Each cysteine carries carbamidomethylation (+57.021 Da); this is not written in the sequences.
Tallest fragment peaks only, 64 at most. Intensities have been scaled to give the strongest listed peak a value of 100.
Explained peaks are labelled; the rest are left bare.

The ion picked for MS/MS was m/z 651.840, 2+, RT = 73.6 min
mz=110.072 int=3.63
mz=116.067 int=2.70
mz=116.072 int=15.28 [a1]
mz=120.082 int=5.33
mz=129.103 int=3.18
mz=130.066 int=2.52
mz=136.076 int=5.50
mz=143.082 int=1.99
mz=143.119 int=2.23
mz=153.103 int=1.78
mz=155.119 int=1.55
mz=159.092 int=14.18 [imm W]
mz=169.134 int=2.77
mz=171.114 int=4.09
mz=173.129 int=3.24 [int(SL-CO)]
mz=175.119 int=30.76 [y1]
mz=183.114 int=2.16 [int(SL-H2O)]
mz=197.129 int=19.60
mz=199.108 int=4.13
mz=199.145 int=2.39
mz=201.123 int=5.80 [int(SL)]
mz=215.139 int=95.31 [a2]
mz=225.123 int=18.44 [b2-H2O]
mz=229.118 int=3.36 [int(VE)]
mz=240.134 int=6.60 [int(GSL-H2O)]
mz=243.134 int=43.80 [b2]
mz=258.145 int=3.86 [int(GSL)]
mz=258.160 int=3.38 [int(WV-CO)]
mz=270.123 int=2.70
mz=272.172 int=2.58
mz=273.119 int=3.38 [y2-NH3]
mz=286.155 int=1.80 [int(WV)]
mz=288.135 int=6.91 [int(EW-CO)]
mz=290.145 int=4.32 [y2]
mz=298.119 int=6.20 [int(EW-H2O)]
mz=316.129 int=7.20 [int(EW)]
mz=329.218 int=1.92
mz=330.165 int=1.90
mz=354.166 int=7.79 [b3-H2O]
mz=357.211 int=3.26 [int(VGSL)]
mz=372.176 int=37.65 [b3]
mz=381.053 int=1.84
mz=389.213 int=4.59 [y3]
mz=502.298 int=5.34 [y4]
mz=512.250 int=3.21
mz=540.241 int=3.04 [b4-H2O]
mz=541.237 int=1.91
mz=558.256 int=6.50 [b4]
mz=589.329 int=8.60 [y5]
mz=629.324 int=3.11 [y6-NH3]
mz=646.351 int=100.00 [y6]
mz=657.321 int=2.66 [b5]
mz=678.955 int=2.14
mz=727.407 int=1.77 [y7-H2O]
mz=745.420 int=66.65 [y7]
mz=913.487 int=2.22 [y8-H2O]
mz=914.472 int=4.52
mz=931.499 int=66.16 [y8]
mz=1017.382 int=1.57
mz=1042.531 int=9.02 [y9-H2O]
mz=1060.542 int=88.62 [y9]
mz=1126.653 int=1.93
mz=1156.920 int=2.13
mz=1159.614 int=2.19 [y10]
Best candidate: [Acetyl]-TVEWVGSLVDR (confidence 99%)
Elemental formula: C58H91N15O19; Measured neutral mass: 1301.665 Da

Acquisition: The sample was obtained from Homo sapiens. Experimental condition: clinical group: histologically normal; time: adult; material: adrenal gland; extract: SDS-PAGE gel protein fractionation; method: gel fractionation, LTQ Orbitrap Elite; fraction: 16. Digestion of the proteins employed trypsin. The experiment used HCD for fragmentation.